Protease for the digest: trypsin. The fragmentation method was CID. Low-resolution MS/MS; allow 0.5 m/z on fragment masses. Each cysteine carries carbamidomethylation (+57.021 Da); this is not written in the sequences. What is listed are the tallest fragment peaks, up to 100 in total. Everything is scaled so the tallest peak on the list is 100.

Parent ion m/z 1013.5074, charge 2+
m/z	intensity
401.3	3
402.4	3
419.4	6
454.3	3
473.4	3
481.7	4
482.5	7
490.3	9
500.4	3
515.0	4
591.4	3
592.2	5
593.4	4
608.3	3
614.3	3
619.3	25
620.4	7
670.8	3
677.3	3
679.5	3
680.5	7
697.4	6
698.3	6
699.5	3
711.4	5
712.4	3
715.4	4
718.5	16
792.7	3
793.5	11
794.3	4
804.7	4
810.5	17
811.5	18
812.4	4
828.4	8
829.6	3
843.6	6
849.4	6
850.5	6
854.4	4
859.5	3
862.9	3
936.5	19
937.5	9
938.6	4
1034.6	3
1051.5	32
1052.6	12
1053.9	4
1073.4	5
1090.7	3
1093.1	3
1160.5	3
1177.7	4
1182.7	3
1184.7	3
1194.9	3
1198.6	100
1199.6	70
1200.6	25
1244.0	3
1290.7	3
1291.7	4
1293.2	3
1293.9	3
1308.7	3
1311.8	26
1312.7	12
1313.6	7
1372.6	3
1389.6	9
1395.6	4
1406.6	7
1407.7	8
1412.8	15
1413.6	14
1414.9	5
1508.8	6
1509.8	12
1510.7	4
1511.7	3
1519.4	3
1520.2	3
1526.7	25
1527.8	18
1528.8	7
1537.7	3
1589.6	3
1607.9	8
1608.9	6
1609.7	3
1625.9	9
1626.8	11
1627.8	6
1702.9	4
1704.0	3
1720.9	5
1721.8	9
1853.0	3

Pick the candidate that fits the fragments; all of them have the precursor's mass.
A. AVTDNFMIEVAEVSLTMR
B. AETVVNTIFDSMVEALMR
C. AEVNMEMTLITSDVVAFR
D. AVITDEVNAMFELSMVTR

Candidate B, AETVVNTIFDSMVEALMR. The matched b and y ions number 1 for A, 24 for B, 3 for C and 5 for D.

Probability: 0.99
Matched peaks:
y3: 419.4
y4-NH3: 473.4
y4: 490.3
b5: 500.4
b6: 614.3
y5: 619.3
y5 isotope: 620.4
b7-H2O: 697.4
b7: 715.4
y6: 718.5
b8-H2O: 810.5
b8-NH3: 811.5
b8-NH3 isotope: 812.4
y7: 849.4
y15^2+: 862.9
y8: 936.5
y8 isotope: 937.5
y9: 1051.5
y9 isotope: 1052.6
b10: 1090.7
b11: 1177.7
y10: 1198.6
y10 isotope: 1199.6
b12-H2O: 1290.7
b12-NH3: 1291.7
b12: 1308.7
y11: 1311.8
y11 isotope: 1312.7
b13-H2O: 1389.6
y12-NH3: 1395.6
b13: 1407.7
y12: 1412.8
y12 isotope: 1413.6
y13-NH3: 1509.8
y13-NH3 isotope: 1510.7
y13: 1526.7
y13 isotope: 1527.8
b15 or y14-H2O: 1607.9
y14: 1625.9
y14 isotope: 1626.8
b16-H2O: 1702.9
b16: 1720.9